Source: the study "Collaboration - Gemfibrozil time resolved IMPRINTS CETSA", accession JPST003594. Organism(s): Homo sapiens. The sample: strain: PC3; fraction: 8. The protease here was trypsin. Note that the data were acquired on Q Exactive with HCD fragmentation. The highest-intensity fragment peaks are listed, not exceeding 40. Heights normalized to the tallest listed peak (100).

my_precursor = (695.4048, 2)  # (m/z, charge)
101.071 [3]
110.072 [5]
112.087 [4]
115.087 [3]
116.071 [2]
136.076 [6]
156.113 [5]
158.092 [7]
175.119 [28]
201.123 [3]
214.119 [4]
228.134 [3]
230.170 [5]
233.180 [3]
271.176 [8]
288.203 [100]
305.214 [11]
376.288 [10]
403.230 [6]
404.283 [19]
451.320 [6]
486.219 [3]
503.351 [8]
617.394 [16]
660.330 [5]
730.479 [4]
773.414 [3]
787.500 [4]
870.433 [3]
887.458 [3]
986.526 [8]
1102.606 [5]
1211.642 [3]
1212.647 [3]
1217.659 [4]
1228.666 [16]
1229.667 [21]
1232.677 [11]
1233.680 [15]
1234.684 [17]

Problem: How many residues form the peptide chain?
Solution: 10 residues long.

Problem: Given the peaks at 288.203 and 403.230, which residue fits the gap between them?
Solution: The residue matching the gap of 115.027 is aspartate (D), residue mass 115.027.

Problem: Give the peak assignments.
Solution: y1 +R at 175.119, y2 +L at 288.203, y3 +D at 403.230, y6 +GAE at 660.330, y7 +I at 773.414, y8 +N at 887.458, y9 +V at 986.526, b1 +[+304.2071]-V at 404.283, b2 +V at 503.351, b3 +N at 617.394, b4 +I at 730.479, b5 +G at 787.500, b8 +AED at 1102.606, y1-NH3 at 158.092, y2-NH3 at 271.176, y8-NH3 at 870.433, a1 at 376.288, internal VN at 214.119, internal NI at 228.134, Imm-R-NH3 at 112.087, cleaved tag at 305.214

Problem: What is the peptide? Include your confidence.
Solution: [+304.2071]-VVNIGAEDLR
Chance of being right: 99%

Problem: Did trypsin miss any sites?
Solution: No missed cleavages.